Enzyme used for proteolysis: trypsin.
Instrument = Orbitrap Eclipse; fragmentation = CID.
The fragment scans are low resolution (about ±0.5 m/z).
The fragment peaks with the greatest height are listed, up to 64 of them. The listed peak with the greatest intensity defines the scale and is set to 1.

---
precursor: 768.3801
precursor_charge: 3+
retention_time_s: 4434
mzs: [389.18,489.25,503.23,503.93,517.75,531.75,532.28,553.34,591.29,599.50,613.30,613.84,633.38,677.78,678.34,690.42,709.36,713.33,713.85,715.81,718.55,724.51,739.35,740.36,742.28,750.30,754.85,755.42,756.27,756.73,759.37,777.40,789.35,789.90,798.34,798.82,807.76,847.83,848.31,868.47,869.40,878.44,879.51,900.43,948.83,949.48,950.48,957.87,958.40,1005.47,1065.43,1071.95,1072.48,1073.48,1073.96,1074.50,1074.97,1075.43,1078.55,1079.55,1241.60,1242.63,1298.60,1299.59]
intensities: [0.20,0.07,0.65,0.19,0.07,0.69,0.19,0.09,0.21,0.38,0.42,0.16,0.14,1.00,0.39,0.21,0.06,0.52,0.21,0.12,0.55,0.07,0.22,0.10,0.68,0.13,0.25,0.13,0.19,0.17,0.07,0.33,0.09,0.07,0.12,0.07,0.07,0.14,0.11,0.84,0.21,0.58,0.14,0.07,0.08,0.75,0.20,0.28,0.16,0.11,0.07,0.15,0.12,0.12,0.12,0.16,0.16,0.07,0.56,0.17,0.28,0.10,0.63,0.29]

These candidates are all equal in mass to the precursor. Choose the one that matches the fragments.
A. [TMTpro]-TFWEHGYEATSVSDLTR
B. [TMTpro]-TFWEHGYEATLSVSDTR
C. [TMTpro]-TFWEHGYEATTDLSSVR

A fits best.

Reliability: confident
Assignments:
591.29 → y5
690.42 → y6 +V
777.40 → y7 +S
878.44 → y8 +T
1078.55 → y10 +EA
1241.60 → y11 +Y
1298.60 → y12 +G
718.55 → y13 2+ +H
633.38 → y16 3+ +FWE
553.34 → b2 +[TMTpro]-TF
739.35 → b3 +W
868.47 → b4 +E
1005.47 → b5 +H
503.23 → b5 2+
531.75 → b6 2+ +G
613.30 → b7 2+ +Y
677.78 → b8 2+ +E
713.33 → b9 2+ +A
807.76 → b11 2+ +TS
900.43 → b13 2+ +VS
957.87 → b14 2+ +D
1065.43 → b16 2+ +LT
759.37 → y7-H2O
709.36 → y13-H2O 2+
754.85 → b10-H2O 2+
798.34 → b11-H2O 2+
389.18 → y3 or y7 2+
949.48 → y9 or y16 2+
740.36 → b3 isotope
869.40 → b4 isotope
879.51 → y8 isotope
1079.55 → y10 isotope
1242.63 → y11 isotope
1299.59 → y12 isotope